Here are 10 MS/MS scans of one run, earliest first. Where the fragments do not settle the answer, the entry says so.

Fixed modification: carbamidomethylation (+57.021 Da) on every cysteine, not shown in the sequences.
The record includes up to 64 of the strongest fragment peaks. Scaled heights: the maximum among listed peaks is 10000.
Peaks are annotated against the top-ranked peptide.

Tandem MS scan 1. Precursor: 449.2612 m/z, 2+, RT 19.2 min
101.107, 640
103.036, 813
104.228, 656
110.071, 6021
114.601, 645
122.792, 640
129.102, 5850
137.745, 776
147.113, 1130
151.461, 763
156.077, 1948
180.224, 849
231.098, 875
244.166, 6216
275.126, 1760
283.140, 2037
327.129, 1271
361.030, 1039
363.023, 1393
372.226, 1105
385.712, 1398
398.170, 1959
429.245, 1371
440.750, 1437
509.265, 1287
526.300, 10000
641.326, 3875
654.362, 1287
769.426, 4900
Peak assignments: 101.107 a(1), 129.102 y(1)-H2O, 147.113 y(1), 244.166 y(2), 283.140 internal-PNA, 327.129 internal-DPN, 372.226 b(3), 398.170 internal-DPNA, 429.245 y(4), 440.750 precursor-NH3^2, 509.265 y(5)-NH3, 526.300 y(5), 641.326 y(6), 654.362 b(6), 769.426 y(7)
Top candidate: KKDPNAPK (0.99)
Mass error: -0.1 ppm
Precursor neutral mass: 896.508 Da

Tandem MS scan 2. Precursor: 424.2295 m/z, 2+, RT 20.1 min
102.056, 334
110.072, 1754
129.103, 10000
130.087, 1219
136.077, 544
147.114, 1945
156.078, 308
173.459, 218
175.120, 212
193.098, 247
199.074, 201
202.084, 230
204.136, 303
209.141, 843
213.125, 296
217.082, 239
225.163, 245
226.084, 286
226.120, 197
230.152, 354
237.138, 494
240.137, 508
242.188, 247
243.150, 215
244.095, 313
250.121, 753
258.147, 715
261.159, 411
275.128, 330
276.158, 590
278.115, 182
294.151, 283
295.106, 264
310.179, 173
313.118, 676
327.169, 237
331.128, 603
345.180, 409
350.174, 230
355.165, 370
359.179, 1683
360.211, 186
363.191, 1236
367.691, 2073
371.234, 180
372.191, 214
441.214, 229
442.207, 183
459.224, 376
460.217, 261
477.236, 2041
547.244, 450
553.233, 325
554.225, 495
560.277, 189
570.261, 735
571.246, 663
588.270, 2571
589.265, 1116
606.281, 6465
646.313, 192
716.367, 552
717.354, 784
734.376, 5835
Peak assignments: 102.056 E immonium, 129.103 y(1)-H2O, 130.087 y(1)-NH3, 147.114 y(1), 199.074 internal-SE-H2O, 202.084 internal-NS, 217.082 internal-SE, 225.163 b(2)-NH3, 226.084 internal-EN-H2O, 242.188 b(2), 244.095 internal-EN, 258.147 y(2)-H2O, 276.158 y(2), 313.118 internal-ENS-H2O, 331.128 internal-ENS, 345.180 y(3)-H2O, 359.179 y(6)-NH3^2, 363.191 y(3), 367.691 y(6)^2, 371.234 b(3), 372.191 internal-KEN, 459.224 y(4)-H2O, 477.236 y(4), 588.270 y(5)-H2O, 606.281 y(5), 716.367 y(6)-H2O, 717.354 y(6)-NH3, 734.376 y(6)
Top candidate: IKENSEK (0.99)
Mass error: -0.3 ppm
From protein: 26S proteasome regulatory subunit 6A (PSMC3, P17980)
Precursor neutral mass: 846.444 Da

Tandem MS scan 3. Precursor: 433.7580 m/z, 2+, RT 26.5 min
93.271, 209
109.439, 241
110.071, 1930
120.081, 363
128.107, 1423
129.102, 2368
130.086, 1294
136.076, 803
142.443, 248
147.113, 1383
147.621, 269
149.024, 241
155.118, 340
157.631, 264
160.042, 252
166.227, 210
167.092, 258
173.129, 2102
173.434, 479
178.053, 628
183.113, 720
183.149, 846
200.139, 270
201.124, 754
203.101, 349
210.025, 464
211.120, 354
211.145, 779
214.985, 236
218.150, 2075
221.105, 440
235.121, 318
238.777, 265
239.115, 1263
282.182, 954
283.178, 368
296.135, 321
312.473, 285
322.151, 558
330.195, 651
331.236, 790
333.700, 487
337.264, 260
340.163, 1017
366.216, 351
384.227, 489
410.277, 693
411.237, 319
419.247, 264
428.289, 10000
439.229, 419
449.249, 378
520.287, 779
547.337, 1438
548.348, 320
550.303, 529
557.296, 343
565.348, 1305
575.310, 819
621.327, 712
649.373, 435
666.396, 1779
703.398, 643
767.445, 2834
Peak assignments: 110.071 H immonium, 129.102 y(1)-H2O, 130.086 y(1)-NH3, 147.113 y(1), 173.129 a(2), 183.113 b(2)-H2O, 183.149 internal-PL-CO, 200.139 y(2)-H2O, 201.124 b(2), 203.101 internal-TT, 211.120 internal-TH-CO, 211.145 internal-PL, 218.150 y(2), 221.105 internal-TH-H2O, 235.121 internal-HP, 239.115 internal-TH, 282.182 internal-PLA, 283.178 y(5)^2, 322.151 internal-TTH-H2O, 331.236 y(3), 333.700 y(6)^2, 340.163 internal-TTH, 384.227 y(7)^2, 410.277 y(4)-H2O, 411.237 a(4), 428.289 y(4), 439.229 b(4), 565.348 y(5), 649.373 b(6), 666.396 y(6), 767.445 y(7)
Top candidate: VTTHPLAK (0.99)
Mass error: -0.8 ppm
From protein: Parkinson disease protein 7 (PARK7, Q99497)
Precursor neutral mass: 865.501 Da

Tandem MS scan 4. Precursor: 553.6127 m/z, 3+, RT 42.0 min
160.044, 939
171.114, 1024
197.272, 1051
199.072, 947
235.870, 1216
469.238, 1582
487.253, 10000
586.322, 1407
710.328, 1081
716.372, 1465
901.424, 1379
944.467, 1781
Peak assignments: 469.238 y(4)-H2O, 487.253 y(4), 586.322 y(5), 901.424 y(8), 944.467 b(10)
Top candidate: KAALSASEGEEVPQDK (0.90)
Mass error: +0.2 ppm
From protein: Apoptosis-inducing factor 1, mitochondrial (AIFM1, O95831)
Precursor neutral mass: 1657.816 Da

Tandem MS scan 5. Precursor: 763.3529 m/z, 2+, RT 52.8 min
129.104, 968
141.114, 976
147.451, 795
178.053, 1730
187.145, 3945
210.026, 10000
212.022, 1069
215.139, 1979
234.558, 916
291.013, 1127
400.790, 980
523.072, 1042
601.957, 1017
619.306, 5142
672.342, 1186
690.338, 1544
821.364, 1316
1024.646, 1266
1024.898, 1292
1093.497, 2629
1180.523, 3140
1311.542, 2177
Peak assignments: 129.104 y(1)-H2O, 187.145 a(2), 215.139 b(2), 619.306 y(6), 672.342 y(7)-H2O, 690.338 y(7), 1093.497 y(11), 1180.523 y(12), 1311.542 y(13)
Top candidate: TLMSSGQMAPSSSNK (0.90)
Mass error: +0.0 ppm
From protein: Proteasome adapter and scaffold protein ECM29 (ECPAS, Q5VYK3)
Precursor neutral mass: 1524.691 Da

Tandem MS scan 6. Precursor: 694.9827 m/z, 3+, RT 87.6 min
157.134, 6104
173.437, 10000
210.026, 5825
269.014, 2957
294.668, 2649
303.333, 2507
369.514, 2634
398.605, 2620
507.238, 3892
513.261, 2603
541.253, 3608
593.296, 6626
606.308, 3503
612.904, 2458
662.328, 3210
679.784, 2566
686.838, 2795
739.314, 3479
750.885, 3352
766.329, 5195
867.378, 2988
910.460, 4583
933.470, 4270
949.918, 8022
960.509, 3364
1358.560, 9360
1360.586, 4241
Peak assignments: 157.134 a(2), 507.238 y(4), 606.308 y(5), 679.784 y(11)^2, 739.314 b(13)^2, 766.329 y(6), 867.378 y(7), 949.918 y(16)^2, 1358.560 y(11)
Top candidate: ALGQAFHPSCFTCVTCAR (0.90)
Mass error: +1.4 ppm
From protein: Filamin-binding LIM protein 1 (FBLIM1, Q8WUP2)
Precursor neutral mass: 2081.926 Da

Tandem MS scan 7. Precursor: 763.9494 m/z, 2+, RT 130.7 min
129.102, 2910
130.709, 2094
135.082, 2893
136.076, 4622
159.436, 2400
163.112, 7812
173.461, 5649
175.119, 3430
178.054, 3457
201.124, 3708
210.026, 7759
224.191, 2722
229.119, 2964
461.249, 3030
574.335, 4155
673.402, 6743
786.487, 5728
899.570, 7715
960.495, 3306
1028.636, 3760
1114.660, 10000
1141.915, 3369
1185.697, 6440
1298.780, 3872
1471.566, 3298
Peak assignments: 175.119 y(1), 201.124 a(2), 229.119 b(2), 461.249 y(4), 574.335 y(5), 673.402 y(6), 786.487 y(7), 899.570 y(8), 1114.660 y(10), 1185.697 y(11), 1298.780 y(12)
Top candidate: EVLASQLLVLTGQR (0.99)
Mass error: +1.0 ppm
From protein: Rab3 GTPase-activating protein non-catalytic subunit (RAB3GAP2, Q9H2M9)
Precursor neutral mass: 1525.884 Da

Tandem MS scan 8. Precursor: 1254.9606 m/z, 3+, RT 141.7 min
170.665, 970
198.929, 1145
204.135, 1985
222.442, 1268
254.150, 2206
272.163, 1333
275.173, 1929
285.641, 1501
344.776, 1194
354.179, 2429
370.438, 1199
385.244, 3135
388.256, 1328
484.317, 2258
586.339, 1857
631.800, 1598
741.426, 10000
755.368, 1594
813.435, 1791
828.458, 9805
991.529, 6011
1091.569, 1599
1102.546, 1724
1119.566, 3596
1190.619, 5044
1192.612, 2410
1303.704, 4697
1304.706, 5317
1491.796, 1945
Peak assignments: 204.135 y(2), 254.150 b(3)-H2O, 272.163 b(3), 275.173 y(3), 354.179 internal-PQQ, 385.244 b(4), 388.256 y(4), 484.317 b(5), 741.426 y(7), 813.435 b(8), 828.458 y(8), 991.529 y(9), 1102.546 y(10)-NH3, 1119.566 y(10), 1190.619 y(11), 1303.704 y(12), 1304.706 y(12)+i
Top candidate: ASLLVSNQNGNM(ox)YTSSVYGSLASVLAQYSPQQLAGK (0.90)
Mass error: +0.8 ppm
From protein: Hydroxymethylglutaryl-CoA synthase, cytoplasmic (HMGCS1, Q01581)
Precursor neutral mass: 3761.860 Da

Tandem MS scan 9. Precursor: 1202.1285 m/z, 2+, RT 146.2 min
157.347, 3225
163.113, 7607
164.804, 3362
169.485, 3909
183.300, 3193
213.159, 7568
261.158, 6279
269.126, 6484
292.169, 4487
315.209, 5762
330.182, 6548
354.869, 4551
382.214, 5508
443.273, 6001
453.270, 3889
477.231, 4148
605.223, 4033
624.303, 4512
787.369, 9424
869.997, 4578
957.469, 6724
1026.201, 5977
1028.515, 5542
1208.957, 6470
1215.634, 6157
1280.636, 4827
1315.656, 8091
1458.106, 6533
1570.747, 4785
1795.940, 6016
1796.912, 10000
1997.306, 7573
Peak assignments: 213.159 b(2), 261.158 y(2), 269.126 internal-PGN, 382.214 internal-PGNL, 443.273 b(4)-H2O, 477.231 y(4), 624.303 y(5), 787.369 y(6), 957.469 y(8), 1028.515 y(9), 1315.656 y(12), 1795.940 y(17)
Top candidate: VLFTFPGNLVTSVAGIYFTDNK (0.90)
Mass error: -4.1 ppm
From protein: TRPM8 channel-associated factor 1 (TCAF1, Q9Y4C2)
Precursor neutral mass: 2402.242 Da

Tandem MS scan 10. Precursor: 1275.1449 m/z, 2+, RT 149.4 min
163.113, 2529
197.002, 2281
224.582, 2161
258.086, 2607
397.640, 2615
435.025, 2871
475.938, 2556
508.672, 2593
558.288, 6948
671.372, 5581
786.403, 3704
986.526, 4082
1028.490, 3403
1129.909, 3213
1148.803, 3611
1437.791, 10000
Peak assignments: 558.288 y(5), 671.372 y(6), 786.403 y(7), 986.526 y(9), 1437.791 y(13)
Top candidate: ELDFMSFLEPQIISIDLPQDAK (0.60)
Precursor neutral mass: 2548.275 Da

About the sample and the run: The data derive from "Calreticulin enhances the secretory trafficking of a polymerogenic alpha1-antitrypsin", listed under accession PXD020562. The sample was sourced from Homo sapiens. Recorded for this sample: strain: Huh7.5; material: hepatoma cells; treatment: transfected with eYFP-ATZ; extract: GFP-Trap pull-down of eYFP-ATZ. Digest: trypsin. Fragmentation = HCD.